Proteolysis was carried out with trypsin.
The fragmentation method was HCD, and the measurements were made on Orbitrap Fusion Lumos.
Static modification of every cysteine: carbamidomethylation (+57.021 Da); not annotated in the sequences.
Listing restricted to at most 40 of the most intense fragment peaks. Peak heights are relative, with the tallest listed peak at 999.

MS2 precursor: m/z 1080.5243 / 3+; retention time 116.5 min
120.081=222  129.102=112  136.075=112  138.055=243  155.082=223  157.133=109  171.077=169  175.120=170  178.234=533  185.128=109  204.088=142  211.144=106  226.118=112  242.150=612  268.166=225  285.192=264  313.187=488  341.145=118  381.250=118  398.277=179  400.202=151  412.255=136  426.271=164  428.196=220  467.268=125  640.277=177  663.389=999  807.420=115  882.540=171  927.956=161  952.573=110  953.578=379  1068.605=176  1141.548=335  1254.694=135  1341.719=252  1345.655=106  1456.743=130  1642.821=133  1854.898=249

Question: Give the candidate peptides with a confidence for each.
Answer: ALGALVDSCAPGLCPDWDSWDASK(+4)PVTNAR(+6)
Match confidence: 99%
Close rivals: none

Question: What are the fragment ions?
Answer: 467.27 [y4], 663.39 [y6], 882.54 [y8], 953.58 [y9], 1068.61 [y10], 1254.69 [y11], 1341.72 [y12], 1456.74 [y13], 1642.82 [y14], 1854.90 [y16], 927.96 [y16 2+], 1141.55 [y20 2+], 185.13 [b2], 242.15 [b3], 313.19 [b4], 426.27 [b5], 157.13 [a2], 285.19 [a4], 398.28 [a5], 155.08 [PG internal], 226.12 [APG internal], 268.17 [PGL internal], 428.20 [PGLC internal], 640.28 [PGLCPD internal]

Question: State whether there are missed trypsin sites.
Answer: There are none.